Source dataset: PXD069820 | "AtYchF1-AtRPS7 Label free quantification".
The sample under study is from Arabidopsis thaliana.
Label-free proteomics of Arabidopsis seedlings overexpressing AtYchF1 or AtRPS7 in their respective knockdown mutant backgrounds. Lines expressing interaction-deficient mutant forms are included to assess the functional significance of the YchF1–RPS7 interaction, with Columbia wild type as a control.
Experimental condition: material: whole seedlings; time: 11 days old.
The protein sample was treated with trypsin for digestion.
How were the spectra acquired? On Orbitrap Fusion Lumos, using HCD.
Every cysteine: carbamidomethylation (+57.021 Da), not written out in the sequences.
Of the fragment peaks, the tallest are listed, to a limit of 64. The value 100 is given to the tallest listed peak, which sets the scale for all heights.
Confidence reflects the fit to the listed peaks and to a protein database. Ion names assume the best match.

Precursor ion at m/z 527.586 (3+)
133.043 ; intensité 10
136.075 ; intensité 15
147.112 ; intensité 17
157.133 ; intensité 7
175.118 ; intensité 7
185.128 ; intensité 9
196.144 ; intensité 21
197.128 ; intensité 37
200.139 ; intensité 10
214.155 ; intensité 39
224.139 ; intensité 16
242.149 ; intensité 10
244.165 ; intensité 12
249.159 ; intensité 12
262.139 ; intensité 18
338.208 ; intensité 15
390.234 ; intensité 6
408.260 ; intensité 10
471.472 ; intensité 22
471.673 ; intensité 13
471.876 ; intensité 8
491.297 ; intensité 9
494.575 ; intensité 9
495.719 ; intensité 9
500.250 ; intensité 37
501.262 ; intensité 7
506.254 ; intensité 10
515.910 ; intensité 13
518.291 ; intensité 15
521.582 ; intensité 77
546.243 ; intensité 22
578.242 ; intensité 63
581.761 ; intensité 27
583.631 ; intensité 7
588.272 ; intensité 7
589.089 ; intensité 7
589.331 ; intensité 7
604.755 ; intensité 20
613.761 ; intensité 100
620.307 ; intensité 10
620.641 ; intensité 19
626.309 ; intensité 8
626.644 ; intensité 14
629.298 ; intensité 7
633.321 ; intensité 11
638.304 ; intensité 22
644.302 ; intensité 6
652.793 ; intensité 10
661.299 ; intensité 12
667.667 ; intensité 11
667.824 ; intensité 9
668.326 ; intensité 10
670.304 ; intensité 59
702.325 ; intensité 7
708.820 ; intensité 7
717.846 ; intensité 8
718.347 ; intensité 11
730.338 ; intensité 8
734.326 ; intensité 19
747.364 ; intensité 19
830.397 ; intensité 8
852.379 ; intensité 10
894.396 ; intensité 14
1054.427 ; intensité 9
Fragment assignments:
147.112 → y1
262.139 → y2
390.234 → y3
518.291 → y4
633.321 → y5
747.364 → y6
894.396 → y7
1054.427 → y8
578.242 → y9²⁺
613.761 → y10²⁺
670.304 → y11²⁺
242.149 → b2
501.262 → y4-NH3
730.338 → y6-NH3
830.397 → y7-CH4SO
546.243 → y9-CH4SO²⁺
581.761 → y10-CH4SO²⁺
604.755 → y10-H2O²⁺
638.304 → y11-CH4SO²⁺
661.299 → y11-H2O²⁺
717.846 → y12-H2O²⁺
224.139 → b2-H2O
338.208 → b3-NH3
408.260 → b4-H2O
708.820 → b12-H2O²⁺
214.155 → a2
506.254 → precursor-CH4SO³⁺
521.582 → precursor-H2O³⁺
157.133 → int. IA-CO
185.128 → int. IA
133.043 → imm C(cam)
718.347 → y12-H2O²⁺+i
Peptide: QIIATCM(+15.99)NDQKDK
Confidence: confident, 99%
Competing matches: none in contention
Formula: C63H109N19O24S2
Calculated mass: 1579.7334 Da
Intensity explained: 63%
Protein's organism: Arabidopsis thaliana
Stretches of unproven order: Q1-I2